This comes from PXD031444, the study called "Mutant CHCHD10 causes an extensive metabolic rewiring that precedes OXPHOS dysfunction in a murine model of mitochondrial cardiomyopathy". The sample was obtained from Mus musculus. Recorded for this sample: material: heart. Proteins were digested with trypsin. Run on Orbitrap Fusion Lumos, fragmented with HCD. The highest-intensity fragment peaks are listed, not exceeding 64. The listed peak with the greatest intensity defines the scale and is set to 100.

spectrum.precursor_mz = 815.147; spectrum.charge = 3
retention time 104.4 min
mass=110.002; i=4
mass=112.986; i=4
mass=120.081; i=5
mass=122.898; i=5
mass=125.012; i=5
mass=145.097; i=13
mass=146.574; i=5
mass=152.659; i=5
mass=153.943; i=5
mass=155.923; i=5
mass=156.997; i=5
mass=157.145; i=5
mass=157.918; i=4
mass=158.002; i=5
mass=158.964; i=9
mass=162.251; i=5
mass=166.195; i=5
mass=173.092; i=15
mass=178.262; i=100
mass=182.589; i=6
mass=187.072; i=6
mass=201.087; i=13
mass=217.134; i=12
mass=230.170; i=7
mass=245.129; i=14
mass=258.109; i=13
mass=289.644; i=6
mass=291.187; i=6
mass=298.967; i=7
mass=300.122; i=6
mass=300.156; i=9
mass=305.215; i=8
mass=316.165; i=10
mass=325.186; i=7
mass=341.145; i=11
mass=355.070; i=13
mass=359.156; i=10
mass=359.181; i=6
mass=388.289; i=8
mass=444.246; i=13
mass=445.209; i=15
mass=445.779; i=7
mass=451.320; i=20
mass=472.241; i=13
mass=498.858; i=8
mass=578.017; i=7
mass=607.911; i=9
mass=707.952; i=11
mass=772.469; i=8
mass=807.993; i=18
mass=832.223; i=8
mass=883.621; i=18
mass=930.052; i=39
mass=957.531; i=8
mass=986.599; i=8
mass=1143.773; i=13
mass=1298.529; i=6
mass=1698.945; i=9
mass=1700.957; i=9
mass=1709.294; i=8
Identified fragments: 451.32 = y1 +K(+304.21); 883.62 = y2 +K(+304.21); 498.86 = y3^2 +L; 1143.77 = y4 +F; 607.91 = y5^2 +A; 707.95 = y7^2 +AE; 772.47 = y8^2 +E; 807.99 = y9^2 +A; 930.05 = y11^2 +PF; 986.60 = y12^2 +L; 173.09 = b2 +TA; 359.16 = b4 +EG; 472.24 = b5 +L; 341.15 = b4-18; 145.10 = a2; 444.25 = a5; 258.11 = int AEG; 300.16 = int EGL; 316.17 = int PFA; 445.21 = int PFAE; 120.08 = F immonium; 305.22 = cleaved tag
Putative IDs:
  TAEGLLPFAEAEAFLK(+304.21)K(+304.21) - 99%
Formula: C102[13C]14H185N21[15N]4O31; Monoisotopic mass: 2442.4019 Da; Intensity explained: 45%; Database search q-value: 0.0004; Precursor neutral mass: 2442.419 Da; Stretches of unproven order: T1-A2, E3-G4, P7-F8, A11-E12